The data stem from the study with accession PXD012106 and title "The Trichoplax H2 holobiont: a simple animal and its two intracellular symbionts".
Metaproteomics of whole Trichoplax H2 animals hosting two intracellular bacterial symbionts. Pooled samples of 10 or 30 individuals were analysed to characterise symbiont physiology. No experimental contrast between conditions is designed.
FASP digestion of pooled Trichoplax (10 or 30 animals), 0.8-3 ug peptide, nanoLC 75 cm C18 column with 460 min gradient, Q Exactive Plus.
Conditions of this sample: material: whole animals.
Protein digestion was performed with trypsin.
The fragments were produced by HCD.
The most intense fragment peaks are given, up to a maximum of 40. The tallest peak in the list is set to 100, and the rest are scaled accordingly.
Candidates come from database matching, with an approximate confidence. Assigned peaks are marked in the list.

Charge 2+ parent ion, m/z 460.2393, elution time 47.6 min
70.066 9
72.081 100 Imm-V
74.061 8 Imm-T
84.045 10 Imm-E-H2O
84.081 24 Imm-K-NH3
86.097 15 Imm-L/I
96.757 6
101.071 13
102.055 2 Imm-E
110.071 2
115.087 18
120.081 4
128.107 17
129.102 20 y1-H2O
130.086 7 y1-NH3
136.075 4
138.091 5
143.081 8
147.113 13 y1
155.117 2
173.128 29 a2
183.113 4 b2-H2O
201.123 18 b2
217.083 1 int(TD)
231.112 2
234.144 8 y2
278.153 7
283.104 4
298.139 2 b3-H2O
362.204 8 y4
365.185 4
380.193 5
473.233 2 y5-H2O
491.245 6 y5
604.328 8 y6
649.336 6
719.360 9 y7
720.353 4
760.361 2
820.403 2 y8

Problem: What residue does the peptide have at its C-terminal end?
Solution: K = lysine.

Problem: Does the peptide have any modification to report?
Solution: Nope.

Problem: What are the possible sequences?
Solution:
  VTDLEGASK [very high]